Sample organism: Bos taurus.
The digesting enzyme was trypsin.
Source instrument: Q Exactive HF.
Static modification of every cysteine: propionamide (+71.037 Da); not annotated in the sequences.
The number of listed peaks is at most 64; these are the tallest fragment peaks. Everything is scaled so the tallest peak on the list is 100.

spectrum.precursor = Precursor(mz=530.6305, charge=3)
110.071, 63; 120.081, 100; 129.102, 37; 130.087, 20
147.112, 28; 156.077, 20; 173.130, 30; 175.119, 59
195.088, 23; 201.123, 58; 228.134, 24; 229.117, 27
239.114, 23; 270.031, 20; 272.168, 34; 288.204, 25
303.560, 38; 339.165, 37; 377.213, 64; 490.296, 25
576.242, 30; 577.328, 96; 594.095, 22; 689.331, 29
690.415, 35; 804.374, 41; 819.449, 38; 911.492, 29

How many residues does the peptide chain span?
Its length is 14 residues.

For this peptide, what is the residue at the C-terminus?
R (arginine).

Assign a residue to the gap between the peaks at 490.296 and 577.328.
Between the peaks lies a gap of 87.032, matching serine (S), for which the residue mass is 87.032.

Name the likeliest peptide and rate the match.
1) EVQLSTLELSITTR - 0.99

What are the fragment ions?
175.12 [y1], 201.12 [a2], 228.13 [VQ internal], 229.12 [b2], 339.17 [b3-H2O], 377.21 [y3], 490.30 [y4], 577.33 [y5], 690.42 [y6], 819.45 [y7]

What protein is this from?
Acylglycerol kinase, mitochondrial (AGK, A6QR07), residues 303 to 316.

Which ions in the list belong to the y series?
y1, y3, y4, y5, y6 and y7.

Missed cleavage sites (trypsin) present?
No missed sites.